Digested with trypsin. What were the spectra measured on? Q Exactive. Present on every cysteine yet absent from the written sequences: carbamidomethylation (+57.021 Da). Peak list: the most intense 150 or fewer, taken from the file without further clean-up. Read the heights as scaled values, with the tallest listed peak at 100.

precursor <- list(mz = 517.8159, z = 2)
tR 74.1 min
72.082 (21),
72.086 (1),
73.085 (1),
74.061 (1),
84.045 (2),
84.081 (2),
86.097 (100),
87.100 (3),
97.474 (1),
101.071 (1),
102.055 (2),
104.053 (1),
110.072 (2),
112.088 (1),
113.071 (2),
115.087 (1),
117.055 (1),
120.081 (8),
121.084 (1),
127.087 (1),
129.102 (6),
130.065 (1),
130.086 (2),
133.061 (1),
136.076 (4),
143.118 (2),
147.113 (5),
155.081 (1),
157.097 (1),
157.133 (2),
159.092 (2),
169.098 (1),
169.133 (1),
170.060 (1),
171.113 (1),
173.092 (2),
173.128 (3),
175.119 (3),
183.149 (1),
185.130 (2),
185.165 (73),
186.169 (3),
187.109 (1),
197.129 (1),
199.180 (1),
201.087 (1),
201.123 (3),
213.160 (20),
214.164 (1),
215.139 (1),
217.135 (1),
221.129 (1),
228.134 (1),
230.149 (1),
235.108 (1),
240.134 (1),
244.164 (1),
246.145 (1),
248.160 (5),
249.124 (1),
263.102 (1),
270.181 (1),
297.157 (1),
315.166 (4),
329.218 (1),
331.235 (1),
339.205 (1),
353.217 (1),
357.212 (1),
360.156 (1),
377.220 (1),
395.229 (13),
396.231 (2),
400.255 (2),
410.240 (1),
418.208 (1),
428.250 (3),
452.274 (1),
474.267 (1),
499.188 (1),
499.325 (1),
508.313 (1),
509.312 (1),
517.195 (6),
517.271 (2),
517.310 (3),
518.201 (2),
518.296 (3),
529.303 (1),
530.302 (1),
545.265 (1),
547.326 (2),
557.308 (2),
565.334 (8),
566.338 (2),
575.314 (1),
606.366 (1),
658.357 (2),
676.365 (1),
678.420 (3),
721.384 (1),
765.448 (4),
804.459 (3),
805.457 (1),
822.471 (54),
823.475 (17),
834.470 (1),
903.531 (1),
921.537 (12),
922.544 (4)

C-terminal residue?
K = lysine.

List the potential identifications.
{"IVGSLGIFTK": 0.99}

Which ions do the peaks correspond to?
- 147.113: y1
- 248.160: y2
- 395.229: y3
- 508.313: y4
- 565.334: y5
- 678.420: y6
- 765.448: y7
- 822.471: y8
- 921.537: y9
- 213.160: b2
- 270.181: b3
- 357.212: b4
- 129.102: y1-H2O
- 130.086: y1-NH3
- 230.149: y2-H2O
- 377.220: y3-H2O
- 547.326: y5-H2O
- 804.459: y8-H2O
- 903.531: y9-H2O
- 339.205: b4-H2O
- 185.165: a2
- 329.218: a4
- 143.118: LG-CO internal
- 157.097: VG internal
- 171.113: LG internal
- 173.128: SL-CO internal
- 201.123: SL internal
- 221.129: FT-CO internal
- 249.124: FT internal
- 315.166: GSLG internal
- 72.082: imm V
- 74.061: imm T
- 84.081: imm K-NH3
- 86.097: imm L/I
- 120.081: imm F
- 73.085: imm V 13C
- 87.100: imm L/I 13C
- 121.084: imm F 13C
- 186.169: a2 13C
- 214.164: b2 13C
- 396.231: y3 13C
- 566.338: y5 13C
- 805.457: y8-H2O 13C
- 823.475: y8 13C
- 922.544: y9 13C

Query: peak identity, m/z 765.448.
The signal at m/z 765.448 is annotated y7: the last 7 residues (SLGIFTK), charge 1+.

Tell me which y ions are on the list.
y1, y2, y3, y4, y5, y6, y7, y8 and y9.

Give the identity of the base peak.
The ion observed at m/z 86.097 is imm L/I. It represents the immonium ion of leucine or isoleucine.